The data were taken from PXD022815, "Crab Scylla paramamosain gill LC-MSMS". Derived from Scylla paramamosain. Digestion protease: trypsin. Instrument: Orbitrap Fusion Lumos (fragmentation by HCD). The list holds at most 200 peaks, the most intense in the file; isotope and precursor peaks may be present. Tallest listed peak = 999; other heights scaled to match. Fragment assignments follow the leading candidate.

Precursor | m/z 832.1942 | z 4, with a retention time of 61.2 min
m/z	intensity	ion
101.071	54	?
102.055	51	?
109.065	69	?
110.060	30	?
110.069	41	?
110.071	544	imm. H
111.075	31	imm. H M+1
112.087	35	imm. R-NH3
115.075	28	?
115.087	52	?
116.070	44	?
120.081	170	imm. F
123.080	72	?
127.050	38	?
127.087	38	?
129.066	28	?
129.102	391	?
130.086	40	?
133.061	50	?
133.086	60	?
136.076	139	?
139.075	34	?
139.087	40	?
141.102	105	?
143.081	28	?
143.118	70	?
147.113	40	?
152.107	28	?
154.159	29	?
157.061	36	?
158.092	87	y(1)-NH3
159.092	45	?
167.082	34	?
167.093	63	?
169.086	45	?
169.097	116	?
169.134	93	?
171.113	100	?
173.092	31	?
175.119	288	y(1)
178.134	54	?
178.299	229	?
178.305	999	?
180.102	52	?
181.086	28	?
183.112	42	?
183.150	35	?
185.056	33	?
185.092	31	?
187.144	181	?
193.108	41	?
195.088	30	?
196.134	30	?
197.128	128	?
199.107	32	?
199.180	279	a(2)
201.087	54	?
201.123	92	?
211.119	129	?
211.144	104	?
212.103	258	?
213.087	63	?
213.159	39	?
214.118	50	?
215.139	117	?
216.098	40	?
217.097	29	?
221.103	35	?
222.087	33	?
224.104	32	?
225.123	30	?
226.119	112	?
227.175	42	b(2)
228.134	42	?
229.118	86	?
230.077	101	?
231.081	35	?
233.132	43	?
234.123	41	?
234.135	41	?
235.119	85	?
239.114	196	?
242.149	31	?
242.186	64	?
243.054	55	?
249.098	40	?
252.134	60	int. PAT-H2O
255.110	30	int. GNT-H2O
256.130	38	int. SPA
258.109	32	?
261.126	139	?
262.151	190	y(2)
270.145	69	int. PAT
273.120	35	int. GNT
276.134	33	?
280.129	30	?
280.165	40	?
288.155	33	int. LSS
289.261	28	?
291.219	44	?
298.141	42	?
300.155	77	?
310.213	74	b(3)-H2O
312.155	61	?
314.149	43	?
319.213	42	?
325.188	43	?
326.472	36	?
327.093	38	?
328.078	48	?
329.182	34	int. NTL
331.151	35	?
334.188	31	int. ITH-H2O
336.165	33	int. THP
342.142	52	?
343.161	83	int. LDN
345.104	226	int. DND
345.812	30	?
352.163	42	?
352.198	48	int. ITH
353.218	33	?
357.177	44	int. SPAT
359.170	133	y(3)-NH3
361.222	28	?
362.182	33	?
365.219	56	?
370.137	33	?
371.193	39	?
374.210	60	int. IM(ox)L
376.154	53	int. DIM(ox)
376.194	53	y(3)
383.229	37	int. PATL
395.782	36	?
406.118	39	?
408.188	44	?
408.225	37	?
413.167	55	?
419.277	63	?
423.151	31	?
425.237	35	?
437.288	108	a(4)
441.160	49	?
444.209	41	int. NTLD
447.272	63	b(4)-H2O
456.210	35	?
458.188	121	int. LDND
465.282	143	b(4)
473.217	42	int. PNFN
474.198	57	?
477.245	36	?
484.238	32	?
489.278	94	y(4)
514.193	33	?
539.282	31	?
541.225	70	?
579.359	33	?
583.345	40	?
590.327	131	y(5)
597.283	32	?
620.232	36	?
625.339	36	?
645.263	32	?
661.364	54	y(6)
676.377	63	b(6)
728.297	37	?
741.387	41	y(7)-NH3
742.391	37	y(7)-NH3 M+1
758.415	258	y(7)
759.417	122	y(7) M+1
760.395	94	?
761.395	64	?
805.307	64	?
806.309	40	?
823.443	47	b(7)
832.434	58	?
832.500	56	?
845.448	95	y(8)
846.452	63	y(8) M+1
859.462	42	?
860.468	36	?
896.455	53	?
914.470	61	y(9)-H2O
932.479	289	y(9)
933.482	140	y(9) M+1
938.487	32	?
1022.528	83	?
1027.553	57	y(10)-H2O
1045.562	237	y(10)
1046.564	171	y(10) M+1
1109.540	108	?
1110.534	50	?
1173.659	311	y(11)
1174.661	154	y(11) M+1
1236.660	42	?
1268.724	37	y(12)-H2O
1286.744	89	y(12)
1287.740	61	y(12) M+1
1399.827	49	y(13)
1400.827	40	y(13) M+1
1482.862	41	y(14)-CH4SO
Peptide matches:
1) IITHPNFNGNTLDNDIM(ox)LIKLSSPATLNSR	0.90
Modifications: oxidation on M17 | Elemental formula: C144H237N41O47S | Bonds covered: 17 of 29